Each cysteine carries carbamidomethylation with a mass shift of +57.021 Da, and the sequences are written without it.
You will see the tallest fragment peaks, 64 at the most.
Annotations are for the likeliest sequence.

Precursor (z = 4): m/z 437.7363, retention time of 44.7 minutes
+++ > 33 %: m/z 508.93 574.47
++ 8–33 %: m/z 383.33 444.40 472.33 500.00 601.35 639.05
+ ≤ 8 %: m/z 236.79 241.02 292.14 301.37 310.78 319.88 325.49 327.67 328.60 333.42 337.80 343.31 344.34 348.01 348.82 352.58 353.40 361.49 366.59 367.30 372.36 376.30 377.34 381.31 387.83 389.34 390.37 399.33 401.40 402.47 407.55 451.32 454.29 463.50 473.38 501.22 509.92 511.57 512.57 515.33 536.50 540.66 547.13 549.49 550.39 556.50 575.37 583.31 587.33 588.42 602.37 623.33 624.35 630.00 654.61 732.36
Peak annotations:
  343.31 b3
  376.30 y3
  383.33 y9 3+
  444.40 y7 2+
  472.33 b4
  473.38 b4 isotope
  500.00 y8-H2O 2+
  508.93 y8 2+
  574.47 y9 2+
  601.35 b5
  602.37 b5 isotope
  639.05 y10 2+
  732.36 b6
Top hit: KTLEEMELRIETQK
ID confidence: 0.99
Not ruled out: none
Modified residues: none; Molecular formula: C74H130N20O26S; Calculated mass: 1746.9186 Da; Share of listed intensity explained: 68%; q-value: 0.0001; Precursor neutral mass: 1746.916 Da

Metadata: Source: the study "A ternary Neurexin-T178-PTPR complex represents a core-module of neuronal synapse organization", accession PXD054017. Species listed for the study: Mus musculus and Rattus norvegicus. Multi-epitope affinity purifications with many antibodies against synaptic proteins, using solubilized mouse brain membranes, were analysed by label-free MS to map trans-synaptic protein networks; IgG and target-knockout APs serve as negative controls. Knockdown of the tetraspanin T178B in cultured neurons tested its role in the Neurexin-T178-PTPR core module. Sample conditions: material: brain membrane fraction; genotype: NRX3 knockout; treatment: affinity purification with anti-NRX3; method: Orbitrap Elite, CID top10. enzyme=trypsin. Fragmentation method: CID. Fragments were measured at unit resolution, so match them within 0.5 m/z.